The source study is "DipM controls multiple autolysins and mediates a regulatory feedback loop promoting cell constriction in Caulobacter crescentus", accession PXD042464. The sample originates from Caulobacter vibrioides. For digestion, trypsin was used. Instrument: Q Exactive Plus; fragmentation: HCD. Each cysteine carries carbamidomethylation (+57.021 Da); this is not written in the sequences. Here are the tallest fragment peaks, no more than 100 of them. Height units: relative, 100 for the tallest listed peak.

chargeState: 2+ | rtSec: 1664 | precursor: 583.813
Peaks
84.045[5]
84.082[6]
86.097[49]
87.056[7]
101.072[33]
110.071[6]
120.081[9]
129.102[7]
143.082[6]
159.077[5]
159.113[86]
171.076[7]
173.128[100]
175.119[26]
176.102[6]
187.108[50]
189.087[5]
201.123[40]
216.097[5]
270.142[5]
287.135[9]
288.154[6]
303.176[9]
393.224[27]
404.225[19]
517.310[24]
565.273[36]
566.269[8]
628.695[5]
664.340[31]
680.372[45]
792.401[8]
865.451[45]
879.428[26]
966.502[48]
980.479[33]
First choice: SLTGQYLTGAR - 0.99
Calculated mass: 1165.6091 Da
Share of listed intensity explained: 54%
Cleavages seen: 7 of 10
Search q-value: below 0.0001
Taxon: Caulobacter vibrioides
Observed mass: 1165.611 Da
Residues whose order the peaks leave open: S1-L2, G4-Q5, G9-A10
Fragment ions: [(175.119, "y1"), (303.176, "y3"), (404.225, "y4"), (517.310, "y5"), (680.372, "y6"), (865.451, "y8"), (966.502, "y9"), (201.123, "b2"), (173.128, "a2"), (159.077, "int(TG)"), (287.135, "int(TGQ)"), (84.045, "immonium Q-NH3"), (86.097, "immonium L/I"), (101.072, "immonium Q")]
Probable second peptide in the scan: SVTSQVGDAFR (2+), giving b2 187.108, b3 288.154, y3 393.224, y5 565.273, y6 664.340, y7 792.401, y8 879.428, y9 980.479